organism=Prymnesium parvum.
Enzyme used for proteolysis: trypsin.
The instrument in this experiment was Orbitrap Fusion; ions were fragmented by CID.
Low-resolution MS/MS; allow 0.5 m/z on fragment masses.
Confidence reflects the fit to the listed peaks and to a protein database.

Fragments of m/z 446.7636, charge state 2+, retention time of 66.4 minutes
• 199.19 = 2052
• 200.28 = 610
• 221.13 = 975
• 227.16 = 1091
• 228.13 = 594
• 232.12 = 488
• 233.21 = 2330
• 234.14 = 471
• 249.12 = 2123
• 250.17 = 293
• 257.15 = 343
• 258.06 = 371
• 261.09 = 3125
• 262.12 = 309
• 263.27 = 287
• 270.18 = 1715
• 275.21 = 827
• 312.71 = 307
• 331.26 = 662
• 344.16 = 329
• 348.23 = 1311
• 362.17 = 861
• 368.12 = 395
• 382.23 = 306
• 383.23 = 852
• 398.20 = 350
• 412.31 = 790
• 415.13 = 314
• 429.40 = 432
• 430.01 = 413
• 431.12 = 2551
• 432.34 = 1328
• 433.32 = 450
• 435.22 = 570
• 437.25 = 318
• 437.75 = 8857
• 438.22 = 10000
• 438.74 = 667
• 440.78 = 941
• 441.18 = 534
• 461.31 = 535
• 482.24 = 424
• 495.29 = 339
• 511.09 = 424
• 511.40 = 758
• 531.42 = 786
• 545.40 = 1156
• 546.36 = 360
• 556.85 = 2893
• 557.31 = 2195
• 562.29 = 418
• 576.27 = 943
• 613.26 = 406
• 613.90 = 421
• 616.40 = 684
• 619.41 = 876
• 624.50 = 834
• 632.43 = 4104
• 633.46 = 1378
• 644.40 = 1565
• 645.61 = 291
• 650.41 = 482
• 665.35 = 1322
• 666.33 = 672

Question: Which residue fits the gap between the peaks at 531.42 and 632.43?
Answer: Between the peaks lies a gap of 101.01, matching threonine (T), for which the residue mass is 101.05.

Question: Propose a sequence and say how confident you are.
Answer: LFTVTVGR - 0.99

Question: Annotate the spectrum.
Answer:
232.12 → y2
331.26 → y3
531.42 → y5
632.43 → y6
261.09 → b2
362.17 → b3
461.31 → b4
562.29 → b5
344.16 → b3-18
233.21 → a2
438.22 → precursor-18^2+
633.46 → y6 isotope

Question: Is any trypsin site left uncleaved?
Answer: Zero.

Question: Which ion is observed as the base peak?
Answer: Peak m/z 438.22 -> precursor-18^2+: the whole peptide after loss of water.

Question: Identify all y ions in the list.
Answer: y2, y3, y5 and y6.

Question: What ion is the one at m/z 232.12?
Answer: Peak m/z 232.12 -> y2: the last 2 residues (GR), charge 1+.